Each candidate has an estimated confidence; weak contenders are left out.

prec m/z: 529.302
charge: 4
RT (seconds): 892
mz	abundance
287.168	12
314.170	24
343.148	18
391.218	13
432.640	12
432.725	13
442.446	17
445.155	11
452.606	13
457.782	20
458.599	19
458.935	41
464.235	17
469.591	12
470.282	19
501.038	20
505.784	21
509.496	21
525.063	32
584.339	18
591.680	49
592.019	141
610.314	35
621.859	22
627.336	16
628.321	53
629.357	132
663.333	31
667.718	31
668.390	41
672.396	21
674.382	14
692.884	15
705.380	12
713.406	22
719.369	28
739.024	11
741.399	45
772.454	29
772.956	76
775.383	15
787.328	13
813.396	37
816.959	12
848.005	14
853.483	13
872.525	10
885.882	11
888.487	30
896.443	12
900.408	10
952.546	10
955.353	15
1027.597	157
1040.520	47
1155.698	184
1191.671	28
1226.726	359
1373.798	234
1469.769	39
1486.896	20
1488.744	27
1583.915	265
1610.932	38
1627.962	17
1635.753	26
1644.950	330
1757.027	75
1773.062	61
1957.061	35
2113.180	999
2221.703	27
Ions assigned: 287.168 = internal KTG, 314.170 = a3, 458.599 = y11^3, 501.038 = y17^4, 505.784 = y8-17^2, 591.680 = y15^3, 610.314 = b6-18, 628.321 = b6, 667.718 = y17^3, 713.406 = a7, 741.399 = b7, 772.454 = y13^2, 888.487 = b8, 1027.597 = y8, 1155.698 = y9, 1226.726 = y10, 1373.798 = y11, 1486.896 = y12, 1644.950 = y14, 1773.062 = y15
First choice: [Acetyl]-ADIKTGIFAKNVQKRLNR
Estimated probability: 99%
Runners-up: none
Formula: C93H160N30O26; Intensity explained: 40%; Cleavages seen: 9 of 17

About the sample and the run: The sample derives from Rattus norvegicus. Sample details: material: striatal slice releasate; extract: C18 microbead capture. Protease treatment was omitted before the peptides were measured. Measurements were performed with timsTOF Pro 2 as the instrument.